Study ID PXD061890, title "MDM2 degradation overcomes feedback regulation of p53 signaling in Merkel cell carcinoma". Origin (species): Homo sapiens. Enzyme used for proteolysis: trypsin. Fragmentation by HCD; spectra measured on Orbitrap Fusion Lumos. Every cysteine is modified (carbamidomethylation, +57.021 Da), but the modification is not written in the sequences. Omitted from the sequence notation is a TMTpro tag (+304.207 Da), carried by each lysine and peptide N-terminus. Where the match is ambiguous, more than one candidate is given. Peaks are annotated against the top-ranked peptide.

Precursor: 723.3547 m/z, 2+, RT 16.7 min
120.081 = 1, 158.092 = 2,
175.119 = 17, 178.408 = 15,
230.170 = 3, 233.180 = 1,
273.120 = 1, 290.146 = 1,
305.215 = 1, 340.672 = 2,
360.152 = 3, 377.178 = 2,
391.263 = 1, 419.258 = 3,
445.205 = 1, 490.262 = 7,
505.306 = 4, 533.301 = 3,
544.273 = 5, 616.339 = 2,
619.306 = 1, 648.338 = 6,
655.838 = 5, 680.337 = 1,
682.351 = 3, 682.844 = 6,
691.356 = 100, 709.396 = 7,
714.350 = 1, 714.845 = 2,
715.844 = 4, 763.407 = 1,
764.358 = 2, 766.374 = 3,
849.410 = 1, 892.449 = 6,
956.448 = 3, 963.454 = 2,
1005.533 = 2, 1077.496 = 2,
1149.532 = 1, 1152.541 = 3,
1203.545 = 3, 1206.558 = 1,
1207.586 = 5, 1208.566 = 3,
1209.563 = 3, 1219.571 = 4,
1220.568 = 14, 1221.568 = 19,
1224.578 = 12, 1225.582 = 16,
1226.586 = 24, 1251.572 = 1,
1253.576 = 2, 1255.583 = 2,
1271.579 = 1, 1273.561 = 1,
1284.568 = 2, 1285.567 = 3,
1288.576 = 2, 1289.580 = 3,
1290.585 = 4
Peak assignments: y1 +R 175.119, y2 +D 290.146, y3 +S 377.178, y4 +I 490.262, y5 +E 619.306, y6 +F 766.374, b1 +N 419.258, b2 +N 533.301, b3 +M[+15.9949] 680.337, b5 +FE 956.448, b8 +ISD 1271.579, y1-17 158.092, y2-17 273.120, y3-17 360.152, y7-64 849.410, y8-64 963.454, b3-64 616.339, b4-64 763.407, b5-64 892.449, b6-64 1005.533, b8-64 1207.586, b8-18 1253.576, a1 391.263, a2 505.306, prec-64^2 691.356, prec-18^2 714.350, prec-17^2 714.845, immonium F 120.081, cleaved tag 305.215
Top hit: NNM[+15.9949]FEISDR
Match confidence: firm, 99%
Other contenders: none close
Modified residues: oxidation on M3 | Theoretical neutral mass: 1444.6941 Da | Precursor error: +0.5 ppm | Matched intensity: 50% | Bond coverage: 8 of 8 | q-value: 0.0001 | Order not shown by the fragments: none